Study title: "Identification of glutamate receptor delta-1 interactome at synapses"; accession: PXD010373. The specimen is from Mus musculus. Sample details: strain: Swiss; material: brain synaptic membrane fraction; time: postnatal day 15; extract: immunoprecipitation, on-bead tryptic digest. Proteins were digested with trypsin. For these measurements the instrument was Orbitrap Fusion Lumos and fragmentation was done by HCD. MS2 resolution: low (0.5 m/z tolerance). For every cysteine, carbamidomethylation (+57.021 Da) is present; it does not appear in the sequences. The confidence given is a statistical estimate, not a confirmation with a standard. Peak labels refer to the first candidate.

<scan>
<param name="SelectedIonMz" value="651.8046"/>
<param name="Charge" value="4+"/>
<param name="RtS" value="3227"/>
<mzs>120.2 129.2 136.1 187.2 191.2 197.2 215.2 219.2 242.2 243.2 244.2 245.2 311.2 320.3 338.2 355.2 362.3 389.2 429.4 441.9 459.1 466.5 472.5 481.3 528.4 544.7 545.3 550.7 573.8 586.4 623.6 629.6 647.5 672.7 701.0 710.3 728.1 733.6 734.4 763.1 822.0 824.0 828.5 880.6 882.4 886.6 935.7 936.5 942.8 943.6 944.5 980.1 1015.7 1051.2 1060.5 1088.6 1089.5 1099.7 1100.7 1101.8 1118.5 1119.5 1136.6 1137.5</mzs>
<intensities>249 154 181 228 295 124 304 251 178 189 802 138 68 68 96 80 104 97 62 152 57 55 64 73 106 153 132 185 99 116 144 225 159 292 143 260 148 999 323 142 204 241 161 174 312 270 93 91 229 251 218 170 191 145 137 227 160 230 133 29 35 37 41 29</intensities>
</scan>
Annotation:
* 136.1 = imm(Y)
* 191.2 = a2
* 219.2 = b2
* 242.2 = y2-18
* 243.2 = y2-17
* 320.3 = b3
* 389.2 = b4-18
* 528.4 = y4
* 647.5 = parent-18^4
* 733.6 = y20^3
* 824.0 = y14^2
* 828.5 = b9-17
* 880.6 = y15^2
* 980.1 = y17^2
* 1015.7 = y18^2
* 1051.2 = y19^2
* 1099.7 = y20^2
* 1118.5 = y9-18
* 1119.5 = y9-17
* 1136.6 = y9
* 1137.5 = y9 M+1
Putative peptide: FATSPAAAQLAGHNMDYSQDMHLK
Confidence in the match: 0.99
Calculated monoisotopic mass: 2603.1897 Da
Precursor error: -0.2 ppm
Explained intensity: 35%
Bonds covered: 10 of 23
Protein: Family with sequence similarity 184, member A (Fam184a, E9PW83)
Location: 23-46
Precursor neutral mass: 2603.189 Da
Residues the ladder does not order: F1-A2, A8-Q9, A11-M15, D16-D20, M21-K24